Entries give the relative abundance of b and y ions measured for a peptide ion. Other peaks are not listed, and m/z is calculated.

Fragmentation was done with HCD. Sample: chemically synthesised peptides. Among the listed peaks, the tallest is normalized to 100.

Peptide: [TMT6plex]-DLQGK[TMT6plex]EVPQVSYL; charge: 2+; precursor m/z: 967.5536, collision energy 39
peak 295.165 7 [y2]
peak 345.197 37 [b1]
peak 458.281 12 [b2]
peak 565.335 100 [b6 2+]
peak 586.340 14 [b3]
peak 614.869 59 [b7 2+]
peak 643.361 6 [b4]
peak 663.395 8 [b8 2+]
peak 706.377 3 [y6]
peak 727.424 40 [b9 2+]
peak 776.959 7 [b10 2+]
peak 820.475 4 [b11 2+]
peak 1000.619 6 [b5]
peak 1129.662 16 [b6]
peak 1228.730 7 [b7]
peak 1453.842 1 [b9]

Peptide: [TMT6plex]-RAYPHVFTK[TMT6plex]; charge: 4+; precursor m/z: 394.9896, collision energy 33
peak 193.639 1 [b1 2+]
peak 285.499 9 [b5 3+]
peak 310.690 6 [b3 2+]
peak 359.216 24 [b4 2+]
peak 376.276 21 [y1]
peak 427.745 100 [b5 2+]
peak 477.323 41 [y2]
peak 620.372 2 [b3]
peak 624.392 26 [y3]
peak 717.424 3 [b4]
peak 723.460 1 [y4]
peak 854.483 1 [b5]

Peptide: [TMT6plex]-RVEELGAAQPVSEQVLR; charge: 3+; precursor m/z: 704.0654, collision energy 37
peak 175.119 22 [y1]
peak 193.639 2 [b1 2+]
peak 288.203 5 [y2]
peak 307.695 8 [b3 2+]
peak 372.216 20 [b4 2+]
peak 386.271 3 [b1]
peak 387.271 6 [y3]
peak 428.758 7 [b5 2+]
peak 457.269 40 [b6 2+]
peak 464.267 18 [y8 2+]
peak 492.787 76 [b7 2+]
peak 515.330 20 [y4]
peak 528.306 60 [b8 2+]
peak 592.335 90 [b9 2+]
peak 614.382 4 [b3]
peak 640.862 4 [b10 2+]
peak 644.373 7 [y5]
peak 690.396 4 [b11 2+]
peak 731.405 52 [y6]
peak 733.912 1 [b12 2+]
peak 743.425 6 [b4]
peak 798.433 2 [b13 2+]
peak 830.473 18 [y7]
peak 856.509 3 [b5]
peak 862.462 2 [b14 2+]
peak 862.963 1 [y16 2+]
peak 913.530 9 [b6]
peak 927.526 100 [y8]
peak 968.539 3 [b16 2+]
peak 984.568 12 [b7]
peak 1055.605 25 [b8]
peak 1126.621 3 [y10]
peak 1183.663 10 [b9]
peak 1254.680 2 [y12]

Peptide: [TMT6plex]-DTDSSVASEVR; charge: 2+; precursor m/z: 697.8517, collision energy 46
peak 175.119 100 [y1]
peak 274.187 91 [y2]
peak 345.197 36 [b1]
peak 403.230 5 [y3]
peak 446.245 11 [b2]
peak 490.262 6 [y4]
peak 561.272 57 [b3]
peak 648.304 25 [b4]
peak 660.367 5 [y6]
peak 735.336 61 [b5]
peak 747.400 5 [y7]
peak 834.432 45 [y8]
peak 905.441 12 [b7]
peak 949.458 3 [y9]
peak 992.473 4 [b8]
peak 1050.506 10 [y10]
peak 1121.516 2 [b9]

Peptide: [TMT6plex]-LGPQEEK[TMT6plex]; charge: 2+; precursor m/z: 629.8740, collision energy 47
peak 343.254 98 [b1]
peak 376.276 100 [y1]
peak 400.276 59 [b2]
peak 505.318 58 [y2]
peak 625.387 16 [b4]
peak 634.361 32 [y3]
peak 754.430 19 [b5]
peak 762.419 8 [y4]
peak 859.472 33 [y5]
peak 916.494 43 [y6]